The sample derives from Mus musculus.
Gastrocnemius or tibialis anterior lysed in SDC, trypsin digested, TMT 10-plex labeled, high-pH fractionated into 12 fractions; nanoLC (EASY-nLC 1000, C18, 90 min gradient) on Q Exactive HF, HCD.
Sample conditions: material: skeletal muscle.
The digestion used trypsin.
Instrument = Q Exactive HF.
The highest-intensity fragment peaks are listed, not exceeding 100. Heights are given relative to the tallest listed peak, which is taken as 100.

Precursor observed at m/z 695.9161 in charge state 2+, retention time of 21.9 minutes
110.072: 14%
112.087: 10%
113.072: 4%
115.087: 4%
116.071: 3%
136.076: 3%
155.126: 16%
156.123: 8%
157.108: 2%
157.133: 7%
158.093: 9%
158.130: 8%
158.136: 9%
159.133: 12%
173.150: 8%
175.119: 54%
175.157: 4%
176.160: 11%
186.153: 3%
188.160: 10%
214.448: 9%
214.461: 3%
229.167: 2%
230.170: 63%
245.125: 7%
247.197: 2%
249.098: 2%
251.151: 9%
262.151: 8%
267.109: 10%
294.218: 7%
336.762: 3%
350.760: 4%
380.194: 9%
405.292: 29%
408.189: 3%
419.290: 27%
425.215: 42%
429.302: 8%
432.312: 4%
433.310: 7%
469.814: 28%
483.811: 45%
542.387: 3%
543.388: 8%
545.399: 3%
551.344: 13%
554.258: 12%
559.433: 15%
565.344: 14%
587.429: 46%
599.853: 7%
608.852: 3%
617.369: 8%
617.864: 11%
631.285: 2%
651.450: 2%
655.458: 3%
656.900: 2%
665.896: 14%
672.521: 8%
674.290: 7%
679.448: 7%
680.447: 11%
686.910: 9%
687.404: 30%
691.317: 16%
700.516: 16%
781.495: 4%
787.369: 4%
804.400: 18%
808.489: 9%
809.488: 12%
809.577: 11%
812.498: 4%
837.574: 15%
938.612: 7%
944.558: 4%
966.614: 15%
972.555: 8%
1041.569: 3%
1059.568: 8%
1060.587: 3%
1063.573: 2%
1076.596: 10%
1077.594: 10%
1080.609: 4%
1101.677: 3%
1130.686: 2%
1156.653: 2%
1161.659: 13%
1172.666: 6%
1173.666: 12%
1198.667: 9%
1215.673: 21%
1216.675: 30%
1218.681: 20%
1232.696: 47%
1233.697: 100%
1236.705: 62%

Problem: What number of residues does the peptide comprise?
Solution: The peptide is 7 residues long.

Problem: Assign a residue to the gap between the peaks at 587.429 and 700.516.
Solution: For a gap of 113.087, the match is leucine or isoleucine (L/I), with residue mass 113.084.

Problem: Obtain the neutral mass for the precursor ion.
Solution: M = (m/z − 1.00728) × 2 = 1389.818 Da.

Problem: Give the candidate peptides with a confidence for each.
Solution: [+229.1629]-K[+229.1629]LHEYSR [very high]

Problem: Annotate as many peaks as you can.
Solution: 110.07 (imm. H) | 112.09 (imm. R-NH3) | 136.08 (imm. Y) | 157.11 (y1-H2O+) | 158.09 (y1-NH3+) | 175.12 (y1+) | 230.17 (whole tag) | 245.13 (y2-NH3+) | 262.15 (y2+) | 380.19 (internal LHE) | 408.19 (y3-NH3+) | 425.22 (y3+) | 483.81 (b4++) | 554.26 (y4+) | 559.43 (a1+) | 565.34 (b5++) | 587.43 (b1+) | 599.85 (b6-H2O++) | 672.52 (a2+) | 674.29 (y5-NH3+) | 686.91 (p-H2O++) | 687.40 (p-NH3++) | 691.32 (y5+) | 700.52 (b2+) | 787.37 (y6-NH3+) | 804.40 (y6+) | 809.58 (a3+) | 837.57 (b3+) | 966.61 (b4+)

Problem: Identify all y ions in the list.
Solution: y1, y2, y3, y4, y5 and y6.

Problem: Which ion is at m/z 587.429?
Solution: The identity of the m/z 587.429 peak is b1+: the first residue (K), charge 1+.